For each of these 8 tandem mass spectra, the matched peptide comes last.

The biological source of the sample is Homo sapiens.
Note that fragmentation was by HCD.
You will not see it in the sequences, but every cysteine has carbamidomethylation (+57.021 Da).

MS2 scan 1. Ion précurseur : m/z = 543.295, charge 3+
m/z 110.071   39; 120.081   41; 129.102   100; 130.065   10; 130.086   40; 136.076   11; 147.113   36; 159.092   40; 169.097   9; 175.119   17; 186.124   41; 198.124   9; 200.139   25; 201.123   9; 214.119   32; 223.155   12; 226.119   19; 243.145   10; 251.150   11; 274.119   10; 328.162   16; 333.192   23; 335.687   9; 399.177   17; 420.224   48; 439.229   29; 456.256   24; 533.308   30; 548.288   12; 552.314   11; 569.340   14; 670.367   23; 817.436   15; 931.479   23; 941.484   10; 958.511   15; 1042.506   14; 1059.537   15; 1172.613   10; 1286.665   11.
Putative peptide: KNVNIQNFHISWK
ID confidence: secure, 99%
Intensity explained: 91% | Species: Homo sapiens | Measured neutral mass: 1626.863 Da
Peak identities:
m/z 147.11: y1
m/z 333.19: y2
m/z 420.22: y3
m/z 533.31: y4
m/z 670.37: y5
m/z 335.69: y5++
m/z 817.44: y6
m/z 931.48: y7
m/z 1059.54: y8
m/z 1172.61: y9
m/z 1286.67: y10
m/z 243.15: b2
m/z 456.26: b4
m/z 569.34: b5
m/z 958.51: b8
m/z 548.29: b9++
m/z 129.10: y1-H2O
m/z 130.09: y1-NH3
m/z 1042.51: y8-NH3
m/z 226.12: b2-NH3
m/z 439.23: b4-NH3
m/z 552.31: b5-NH3
m/z 941.48: b8-NH3
m/z 186.12: NV-CO internal
m/z 201.12: IS internal
m/z 214.12: NV internal
m/z 223.16: HI-CO internal
m/z 251.15: HI internal
m/z 274.12: SW internal
m/z 328.16: NVN internal
m/z 399.18: NFH internal
m/z 110.07: imm(H)
m/z 120.08: imm(F)
m/z 159.09: imm(W)

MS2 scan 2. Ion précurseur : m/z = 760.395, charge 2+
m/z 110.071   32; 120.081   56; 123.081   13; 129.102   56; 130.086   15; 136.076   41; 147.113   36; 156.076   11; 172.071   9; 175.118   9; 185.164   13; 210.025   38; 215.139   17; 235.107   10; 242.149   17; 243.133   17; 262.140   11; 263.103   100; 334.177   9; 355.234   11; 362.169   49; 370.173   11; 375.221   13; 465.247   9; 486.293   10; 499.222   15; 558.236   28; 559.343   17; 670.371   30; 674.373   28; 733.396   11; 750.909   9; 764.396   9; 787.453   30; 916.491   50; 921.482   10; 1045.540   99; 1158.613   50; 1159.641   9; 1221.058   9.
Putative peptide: FDVIEEIDAIIDK
ID confidence: secure, 99%
Intensity explained: 65% | Species: Homo sapiens | Measured neutral mass: 1518.775 Da
Peak identities:
m/z 147.11: y1
m/z 262.14: y2
m/z 375.22: y3
m/z 559.34: y5
m/z 674.37: y6
m/z 787.45: y7
m/z 916.49: y8
m/z 1045.54: y9
m/z 1158.61: y10
m/z 263.10: b2
m/z 362.17: b3
m/z 129.10: y1-H2O
m/z 130.09: y1-NH3
m/z 235.11: a2
m/z 334.18: a3
m/z 215.14: IE-CO internal
m/z 243.13: IE internal
m/z 120.08: imm(F)

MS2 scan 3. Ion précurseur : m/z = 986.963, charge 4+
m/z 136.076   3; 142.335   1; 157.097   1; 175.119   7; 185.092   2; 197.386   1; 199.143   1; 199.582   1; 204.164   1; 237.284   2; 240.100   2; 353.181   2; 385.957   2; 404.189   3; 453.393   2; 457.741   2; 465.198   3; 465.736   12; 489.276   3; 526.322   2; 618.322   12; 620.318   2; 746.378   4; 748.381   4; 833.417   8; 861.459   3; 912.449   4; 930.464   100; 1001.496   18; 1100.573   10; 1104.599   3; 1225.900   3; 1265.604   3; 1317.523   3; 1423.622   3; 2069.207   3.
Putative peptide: AYGNCVTVCNMENLDPLGIHTGESIVVAPSQTLNDR
ID confidence: probable, 90%
Intensity explained: 76% | Species: Homo sapiens | Measured neutral mass: 3943.823 Da
Peak identities:
m/z 175.12: y1
m/z 404.19: y3
m/z 618.32: y5
m/z 746.38: y6
m/z 833.42: y7
m/z 930.46: y8
m/z 465.74: y8++
m/z 1001.50: y9
m/z 1100.57: y10
m/z 157.10: PS-CO internal
m/z 185.09: PS internal
m/z 199.14: VV internal
m/z 136.08: imm(Y)

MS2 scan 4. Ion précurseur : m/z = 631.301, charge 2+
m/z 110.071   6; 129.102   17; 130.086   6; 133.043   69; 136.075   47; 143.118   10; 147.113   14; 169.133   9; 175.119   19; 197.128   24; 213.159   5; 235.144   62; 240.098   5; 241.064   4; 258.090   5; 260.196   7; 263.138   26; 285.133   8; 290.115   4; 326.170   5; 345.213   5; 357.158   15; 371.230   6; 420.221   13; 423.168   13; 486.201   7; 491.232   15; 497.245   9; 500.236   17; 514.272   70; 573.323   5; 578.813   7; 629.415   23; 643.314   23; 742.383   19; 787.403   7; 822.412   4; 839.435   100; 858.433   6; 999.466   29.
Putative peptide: YVCPVEPQNR
ID confidence: secure, 99%
Intensity explained: 81% | Species: Homo sapiens | Measured neutral mass: 1260.587 Da
Peak identities:
m/z 175.12: y1
m/z 514.27: y4
m/z 643.31: y5
m/z 742.38: y6
m/z 839.44: y7
m/z 420.22: y7++
m/z 999.47: y8
m/z 500.24: y8++
m/z 263.14: b2
m/z 423.17: b3
m/z 497.25: y4-NH3
m/z 822.41: y7-NH3
m/z 491.23: y8-H2O++
m/z 235.14: a2
m/z 169.13: PV-CO internal
m/z 197.13: PV internal
m/z 258.09: CP internal
m/z 326.17: PVE internal
m/z 357.16: VCP internal
m/z 486.20: CPVE internal
m/z 133.04: imm(C(cam))
m/z 136.08: imm(Y)

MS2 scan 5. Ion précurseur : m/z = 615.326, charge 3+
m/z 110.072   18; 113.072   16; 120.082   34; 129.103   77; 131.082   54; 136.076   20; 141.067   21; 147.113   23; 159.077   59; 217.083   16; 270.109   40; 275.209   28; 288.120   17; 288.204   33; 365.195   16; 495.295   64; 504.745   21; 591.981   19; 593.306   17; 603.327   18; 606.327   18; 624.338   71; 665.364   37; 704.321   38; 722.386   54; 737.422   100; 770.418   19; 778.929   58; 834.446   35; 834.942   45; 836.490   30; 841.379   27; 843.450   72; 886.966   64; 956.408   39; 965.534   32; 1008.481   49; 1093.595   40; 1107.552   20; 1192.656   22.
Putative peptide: ASELNHVQEVLEGYKK
ID confidence: secure, 99%
Intensity explained: 84% | Measured neutral mass: 1842.956 Da
Peak identities:
m/z 147.11: y1
m/z 275.21: y2
m/z 495.30: y4
m/z 624.34: y5
m/z 737.42: y6
m/z 836.49: y7
m/z 965.53: y8
m/z 1093.60: y9
m/z 1192.66: y10
m/z 665.36: y11++
m/z 722.39: y12++
m/z 778.93: y13++
m/z 843.45: y14++
m/z 886.97: y15++
m/z 159.08: b2
m/z 288.12: b3
m/z 1008.48: b9
m/z 504.75: b9++
m/z 1107.55: b10
m/z 129.10: y1-H2O
m/z 606.33: y5-H2O
m/z 770.42: y13-NH3++
m/z 834.45: y14-H2O++
m/z 834.94: y14-NH3++
m/z 141.07: b2-H2O
m/z 270.11: b3-H2O
m/z 131.08: a2
m/z 217.08: SE internal
m/z 365.20: LNH internal
m/z 110.07: imm(H)
m/z 136.08: imm(Y)

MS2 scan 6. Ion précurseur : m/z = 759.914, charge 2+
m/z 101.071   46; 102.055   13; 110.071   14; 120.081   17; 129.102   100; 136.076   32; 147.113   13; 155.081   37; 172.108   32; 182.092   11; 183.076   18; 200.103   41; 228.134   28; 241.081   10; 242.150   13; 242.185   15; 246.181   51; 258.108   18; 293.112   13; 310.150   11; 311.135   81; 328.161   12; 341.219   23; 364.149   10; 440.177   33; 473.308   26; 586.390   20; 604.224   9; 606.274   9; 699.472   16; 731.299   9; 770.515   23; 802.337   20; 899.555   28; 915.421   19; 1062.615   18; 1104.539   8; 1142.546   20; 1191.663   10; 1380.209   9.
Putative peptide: QAQEYEALLNIKV
ID confidence: secure, 99%
Intensity explained: 74% | Species: Homo sapiens | Measured neutral mass: 1517.813 Da
Peak identities:
m/z 246.18: y2
m/z 473.31: y4
m/z 586.39: y5
m/z 699.47: y6
m/z 770.52: y7
m/z 899.56: y8
m/z 1062.62: y9
m/z 1191.66: y10
m/z 200.10: b2
m/z 328.16: b3
m/z 182.09: b2-H2O
m/z 183.08: b2-NH3
m/z 310.15: b3-H2O
m/z 311.14: b3-NH3
m/z 440.18: b4-NH3
m/z 731.30: b6-H2O
m/z 802.34: b7-H2O
m/z 915.42: b8-H2O
m/z 1142.55: b10-H2O
m/z 101.07: a1
m/z 172.11: a2
m/z 228.13: LN internal
m/z 242.19: IK internal
m/z 258.11: QE internal
m/z 293.11: EY internal
m/z 341.22: LLN internal
m/z 364.15: YEA internal
m/z 102.06: imm(E)
m/z 136.08: imm(Y)

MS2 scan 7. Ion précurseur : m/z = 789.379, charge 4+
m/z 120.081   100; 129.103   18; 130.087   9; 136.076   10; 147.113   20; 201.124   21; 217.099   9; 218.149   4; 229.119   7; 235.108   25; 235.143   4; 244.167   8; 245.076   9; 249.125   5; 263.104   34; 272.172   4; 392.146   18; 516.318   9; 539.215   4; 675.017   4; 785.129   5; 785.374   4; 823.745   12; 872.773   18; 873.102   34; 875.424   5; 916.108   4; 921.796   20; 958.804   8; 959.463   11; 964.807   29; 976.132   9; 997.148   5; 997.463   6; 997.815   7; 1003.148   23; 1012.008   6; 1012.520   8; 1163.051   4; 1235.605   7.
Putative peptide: M[Oxidation]DEFFSEIEETRLNIDKISEHVEEAK
ID confidence: probable, 90%
Intensity explained: 69% | Species: Homo sapiens | Measured neutral mass: 3153.487 Da
Peak identities:
m/z 147.11: y1
m/z 218.15: y2
m/z 823.75: y21+++
m/z 872.77: y22+++
m/z 921.80: y23+++
m/z 964.81: y24+++
m/z 1003.15: y25+++
m/z 129.10: y1-H2O
m/z 130.09: y1-NH3
m/z 201.12: y2-NH3
m/z 785.13: precursor-NH3++++
m/z 229.12: ID internal
m/z 235.11: FS internal
m/z 245.08: DE internal
m/z 392.15: DEF internal
m/z 539.22: DEFF internal
m/z 120.08: imm(F)
m/z 785.37: precursor-NH3++++ isotope
m/z 873.10: y22+++ isotope

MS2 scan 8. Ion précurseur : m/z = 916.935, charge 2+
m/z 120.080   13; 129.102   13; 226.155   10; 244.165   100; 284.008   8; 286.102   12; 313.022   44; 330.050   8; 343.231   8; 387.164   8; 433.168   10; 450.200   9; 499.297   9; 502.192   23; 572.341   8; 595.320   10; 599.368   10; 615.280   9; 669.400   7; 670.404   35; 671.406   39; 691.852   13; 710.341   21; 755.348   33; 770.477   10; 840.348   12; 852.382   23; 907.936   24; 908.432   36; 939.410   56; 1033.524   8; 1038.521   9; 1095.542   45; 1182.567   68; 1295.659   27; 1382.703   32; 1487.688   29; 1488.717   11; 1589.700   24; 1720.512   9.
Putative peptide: ESSFSLSGSQIDDHVPK
ID confidence: secure, 99%
Intensity explained: 54% | Species: Homo sapiens | Measured neutral mass: 1831.855 Da
Peak identities:
m/z 244.17: y2
m/z 343.23: y3
m/z 595.32: y5
m/z 710.34: y6
m/z 1038.52: y9
m/z 1095.54: y10
m/z 1182.57: y11
m/z 1295.66: y12
m/z 1382.70: y13
m/z 691.85: y13++
m/z 1589.70: b15
m/z 129.10: y1-H2O
m/z 226.16: y2-H2O
m/z 286.10: b3-H2O
m/z 433.17: b4-H2O
m/z 907.94: precursor-H2O++
m/z 908.43: precursor-NH3++
m/z 120.08: imm(F)